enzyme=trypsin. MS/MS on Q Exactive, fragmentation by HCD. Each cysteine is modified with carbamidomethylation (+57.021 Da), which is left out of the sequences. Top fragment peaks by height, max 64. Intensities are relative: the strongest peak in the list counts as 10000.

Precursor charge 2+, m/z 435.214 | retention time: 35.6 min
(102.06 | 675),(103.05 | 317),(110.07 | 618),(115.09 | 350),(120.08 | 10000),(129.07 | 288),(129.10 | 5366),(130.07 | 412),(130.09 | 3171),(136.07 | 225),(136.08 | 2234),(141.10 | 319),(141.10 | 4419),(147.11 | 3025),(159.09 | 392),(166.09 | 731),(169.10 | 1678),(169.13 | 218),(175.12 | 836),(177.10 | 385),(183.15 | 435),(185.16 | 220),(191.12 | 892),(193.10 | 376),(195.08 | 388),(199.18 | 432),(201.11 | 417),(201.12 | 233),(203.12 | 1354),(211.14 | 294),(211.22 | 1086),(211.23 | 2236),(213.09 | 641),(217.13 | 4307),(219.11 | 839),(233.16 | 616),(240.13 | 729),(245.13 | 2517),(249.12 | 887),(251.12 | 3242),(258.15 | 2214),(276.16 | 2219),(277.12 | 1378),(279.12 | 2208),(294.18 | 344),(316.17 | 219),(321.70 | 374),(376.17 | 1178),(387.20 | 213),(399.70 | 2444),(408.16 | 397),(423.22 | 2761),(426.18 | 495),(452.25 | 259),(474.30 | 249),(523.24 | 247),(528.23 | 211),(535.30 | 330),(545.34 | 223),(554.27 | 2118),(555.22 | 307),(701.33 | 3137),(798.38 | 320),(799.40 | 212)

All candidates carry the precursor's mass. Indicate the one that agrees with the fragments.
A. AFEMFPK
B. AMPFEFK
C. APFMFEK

The answer is C. Ion matches (b and y): 4 for A, 5 for B and 9 for C.

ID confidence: confident, 99%
Marked peaks:
| m/z | ion |
|---|---|
| 120.08 | imm F |
| 129.10 | y1-H2O |
| 141.10 | a2 |
| 217.13 | internal PF-CO |
| 251.12 | internal FM-CO |
| 130.09 | y1-NH3 |
| 701.33 | y5 |
| 147.11 | y1 |
| 423.22 | y3 |
| 245.13 | internal PF |
| 399.70 | y6^2+ |
| 276.16 | y2 |
| 258.15 | y2-H2O |
| 279.12 | internal FM |
| 554.27 | y4 |
| 169.10 | b2 |
| 277.12 | internal FE |
| 376.17 | internal PFM |
| 249.12 | internal FE-CO |
| 102.06 | imm E |
| 426.18 | internal FMF |
| 408.16 | internal MFE |
| 798.38 | y6 |
| 555.22 | internal FMFE |
| 523.24 | internal PFMF |
| 316.17 | b3 |